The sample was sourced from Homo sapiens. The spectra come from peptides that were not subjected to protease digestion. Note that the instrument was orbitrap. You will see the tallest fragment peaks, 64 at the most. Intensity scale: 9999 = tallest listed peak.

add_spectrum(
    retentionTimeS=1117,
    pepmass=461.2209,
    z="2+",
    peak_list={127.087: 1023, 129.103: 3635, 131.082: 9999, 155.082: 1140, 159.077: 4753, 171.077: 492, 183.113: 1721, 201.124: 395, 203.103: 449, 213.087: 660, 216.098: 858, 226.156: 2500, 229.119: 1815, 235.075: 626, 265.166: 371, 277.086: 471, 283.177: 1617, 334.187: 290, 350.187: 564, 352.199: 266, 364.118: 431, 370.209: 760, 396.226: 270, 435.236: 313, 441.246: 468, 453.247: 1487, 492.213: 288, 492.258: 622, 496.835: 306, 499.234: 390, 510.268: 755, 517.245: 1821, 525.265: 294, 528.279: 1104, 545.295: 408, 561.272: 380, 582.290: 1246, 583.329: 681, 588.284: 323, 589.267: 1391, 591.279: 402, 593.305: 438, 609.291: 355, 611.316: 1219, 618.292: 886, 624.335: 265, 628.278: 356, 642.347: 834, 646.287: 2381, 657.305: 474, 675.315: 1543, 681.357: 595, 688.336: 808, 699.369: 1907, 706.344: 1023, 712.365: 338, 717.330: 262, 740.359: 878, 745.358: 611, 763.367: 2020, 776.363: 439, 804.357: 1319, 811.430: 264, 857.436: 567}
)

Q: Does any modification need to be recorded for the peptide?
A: Reportable modification: yes; oxidation on M7.

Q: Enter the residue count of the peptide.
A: Its length is 9 residues.

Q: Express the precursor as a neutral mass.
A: It comes to 920.427 Da, via (m/z − 1.00728) × 2.

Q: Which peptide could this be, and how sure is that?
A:
1) SAGPKSM(ox)EV | very strong

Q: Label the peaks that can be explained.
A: 127.087 int GP-CO | 131.082 a(2) | 155.082 int GP | 159.077 b(2) | 216.098 b(3) | 226.156 int PK | 229.119 y(2)-H2O | 235.075 int SM(ox) | 277.086 int M(ox)E | 283.177 int GPK | 364.118 int SM(ox)E | 370.209 int GPKS | 441.246 b(5) | 492.213 int KSM(ox)E | 510.268 b(6)-H2O | 528.279 b(6) | 545.295 y(5)-CH4SO | 589.267 int PKSM(ox)E | 591.279 y(5)-H2O | 609.291 y(5) | 611.316 b(7)-CH4SO | 642.347 y(6)-CH4SO | 657.305 b(7)-H2O | 675.315 b(7) | 688.336 y(6)-H2O | 699.369 y(7)-CH4SO | 706.344 y(6) | 740.359 b(8)-CH4SO | 745.358 y(7)-H2O | 763.367 y(7) | 776.363 a(8) | 804.357 b(8)

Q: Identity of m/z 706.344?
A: Ion y(6) is the peak at m/z 706.344: the last 6 residues (PKSMEV), charge 1+.